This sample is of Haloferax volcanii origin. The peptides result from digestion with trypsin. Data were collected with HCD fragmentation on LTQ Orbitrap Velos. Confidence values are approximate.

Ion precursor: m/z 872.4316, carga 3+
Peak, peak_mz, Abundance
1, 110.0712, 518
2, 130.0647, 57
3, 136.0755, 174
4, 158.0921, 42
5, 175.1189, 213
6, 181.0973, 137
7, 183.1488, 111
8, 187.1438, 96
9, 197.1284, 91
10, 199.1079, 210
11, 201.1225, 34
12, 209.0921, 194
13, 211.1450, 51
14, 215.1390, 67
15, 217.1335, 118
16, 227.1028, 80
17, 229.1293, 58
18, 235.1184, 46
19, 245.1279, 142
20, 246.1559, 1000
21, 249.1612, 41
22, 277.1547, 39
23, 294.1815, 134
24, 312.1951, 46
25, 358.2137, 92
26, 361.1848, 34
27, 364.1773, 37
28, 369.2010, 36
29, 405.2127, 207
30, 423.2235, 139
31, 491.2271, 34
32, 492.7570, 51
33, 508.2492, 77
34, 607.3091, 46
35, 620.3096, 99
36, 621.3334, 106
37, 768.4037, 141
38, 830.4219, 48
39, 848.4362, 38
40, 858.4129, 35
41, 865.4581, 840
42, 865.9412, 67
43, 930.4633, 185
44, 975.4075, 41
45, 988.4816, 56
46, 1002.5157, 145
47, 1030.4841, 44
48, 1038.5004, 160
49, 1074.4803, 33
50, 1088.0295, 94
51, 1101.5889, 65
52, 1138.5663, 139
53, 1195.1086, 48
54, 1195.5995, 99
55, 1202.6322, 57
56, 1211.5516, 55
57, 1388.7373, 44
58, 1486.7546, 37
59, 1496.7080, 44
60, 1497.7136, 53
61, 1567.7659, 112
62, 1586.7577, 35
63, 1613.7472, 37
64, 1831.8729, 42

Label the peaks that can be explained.
Imm-H = 110.0712; y1-NH3 = 158.0921; y1 = 175.1189; y3++ = 181.0973; internal-PL-CO = 183.1488; internal-LT-CO = 187.1438; internal-LT-H2O = 197.1284; a2 = 199.1079; internal-TV = 201.1225; b2-H2O = 209.0921; internal-PL = 211.1450; internal-LT = 215.1390; internal-PF-CO = 217.1335; b2 = 227.1028; y2-NH3 = 229.1293; internal-HP = 235.1184; internal-PF = 245.1279; y2 = 246.1559; a3 = 312.1951; internal-PFL = 358.2137; y3 = 361.1848; b4-H2O = 423.2235; y4-NH3 = 491.2271; y8-H2O++ = 492.7570; y4 = 508.2492; internal-PFLFD = 620.3096; y5 = 621.3334; y6 = 768.4037; y7-NH3 = 848.4362; y7 = 865.4581; y14++ = 865.9412; y15++ = 930.4633; y8 = 1002.5157; y17++ = 1038.5004; y18++ = 1088.0295; y9 = 1101.5889; y19++ = 1138.5663; y20++ = 1195.1086; y10 = 1202.6322; b13-H2O = 1496.7080; b13-H2O isotope = 1497.7136

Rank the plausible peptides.
1) EPLTVTDEGREWTVHPFLFDAR, secure

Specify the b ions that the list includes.
b2.

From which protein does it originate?
NUDIX domain-containing protein (JK351_12485, A0A8T5C3S2), residues 71 to 92.